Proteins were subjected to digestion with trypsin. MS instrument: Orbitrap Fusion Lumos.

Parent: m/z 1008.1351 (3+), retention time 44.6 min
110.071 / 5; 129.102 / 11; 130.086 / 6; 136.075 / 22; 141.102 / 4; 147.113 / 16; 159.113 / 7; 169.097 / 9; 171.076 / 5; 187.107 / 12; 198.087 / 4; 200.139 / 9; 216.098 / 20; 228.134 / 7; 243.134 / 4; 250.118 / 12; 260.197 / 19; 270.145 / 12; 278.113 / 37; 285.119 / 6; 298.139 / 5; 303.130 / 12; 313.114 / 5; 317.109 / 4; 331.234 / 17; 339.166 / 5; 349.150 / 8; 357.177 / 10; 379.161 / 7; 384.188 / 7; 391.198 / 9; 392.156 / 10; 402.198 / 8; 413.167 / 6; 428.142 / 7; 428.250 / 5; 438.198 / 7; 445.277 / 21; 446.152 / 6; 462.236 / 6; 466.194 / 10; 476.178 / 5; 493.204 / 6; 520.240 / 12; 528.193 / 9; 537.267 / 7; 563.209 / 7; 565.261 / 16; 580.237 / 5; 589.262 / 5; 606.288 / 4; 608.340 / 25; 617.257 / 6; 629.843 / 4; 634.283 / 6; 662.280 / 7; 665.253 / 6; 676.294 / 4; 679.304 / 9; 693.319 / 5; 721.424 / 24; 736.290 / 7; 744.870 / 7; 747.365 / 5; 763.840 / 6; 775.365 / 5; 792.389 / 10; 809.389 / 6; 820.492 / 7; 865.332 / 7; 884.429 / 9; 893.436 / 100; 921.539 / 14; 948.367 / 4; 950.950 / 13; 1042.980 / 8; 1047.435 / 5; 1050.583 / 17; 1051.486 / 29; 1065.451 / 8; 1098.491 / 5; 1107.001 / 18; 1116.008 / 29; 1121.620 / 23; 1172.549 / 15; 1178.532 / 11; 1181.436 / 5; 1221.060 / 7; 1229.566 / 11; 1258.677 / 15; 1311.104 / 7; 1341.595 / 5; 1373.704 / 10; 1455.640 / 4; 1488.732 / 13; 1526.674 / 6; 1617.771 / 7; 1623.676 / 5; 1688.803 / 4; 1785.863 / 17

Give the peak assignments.
147.113 (y1+ +K) | 260.197 (y2+ +L) | 331.234 (y3+ +A) | 445.277 (y4+ +N) | 608.340 (y5+ +Y) | 721.424 (y6+ +L) | 820.492 (y7+ +V) | 921.539 (y8+ +T) | 1050.583 (y9+ +E) | 1121.620 (y10+ +A) | 1258.677 (y11+ +H) | 629.843 (y11++) | 1373.704 (y12+ +D) | 1488.732 (y13+ +D) | 744.870 (y13++) | 1617.771 (y14+ +E) | 809.389 (y14++) | 1688.803 (y15+ +A) | 1785.863 (y16+ +P) | 893.436 (y16++) | 950.950 (y17++ +D) | 1051.486 (y19++ +SN) | 1116.008 (y20++ +E) | 1172.549 (y21++ +I) | 1229.566 (y22++ +N) | 1311.104 (y23++ +Y) | 187.107 (b2+ +VS) | 402.198 (b4+ +TN) | 565.261 (b5+ +Y) | 679.304 (b6+ +N) | 792.389 (b7+ +I) | 129.102 (y1-H2O+) | 130.086 (y1-NH3+) | 428.250 (y4-NH3+) | 884.429 (y16-H2O++) | 1042.980 (y19-NH3++) | 1107.001 (y20-H2O++) | 1221.060 (y22-NH3++) | 169.097 (b2-H2O+) | 270.145 (b3-H2O+) | 384.188 (b4-H2O+) | 662.280 (b6-NH3+) | 775.365 (b7-NH3+) | 159.113 (a2+) | 537.267 (a5+) | 198.087 (internal TN-H2O) | 200.139 (internal NI-CO) | 216.098 (internal TN) | 228.134 (internal NI) | 243.134 (internal IE) | 250.118 (internal NY-CO) | 278.113 (internal NY) | 285.119 (internal STN-H2O) | 298.139 (internal PAE) | 303.130 (internal STN) | 317.109 (internal SND) | 339.166 (internal NIE-H2O) | 349.150 (internal YNA) | 357.177 (internal NIE) | 379.161 (internal TNY) | 391.198 (internal YNI) | 392.156 (internal NYN) | 413.167 (internal DPAE) | 446.152 (internal ESND) | 462.236 (internal LYNA) | 466.194 (internal STNY) | 493.204 (internal TNYN) | 520.240 (internal YNIE) | 528.193 (internal PAEDD) | 665.253 (internal PAEDDH) | 110.071 (imm. H) | 136.075 (imm. Y)

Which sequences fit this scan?
VSTNYNIESNDPAEDDHAETVLYNALK 99%

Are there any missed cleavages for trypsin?
No site was missed.

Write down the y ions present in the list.
y1, y2, y3, y4, y5, y6, y7, y8, y9, y10, y11, y12, y13, y14, y15, y16, y17, y19, y20, y21, y22 and y23.

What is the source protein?
Multifunctional fusion protein (secD, A0A2G8I9Q0), residues 762 to 788; it is shared, with other genes numbering 1.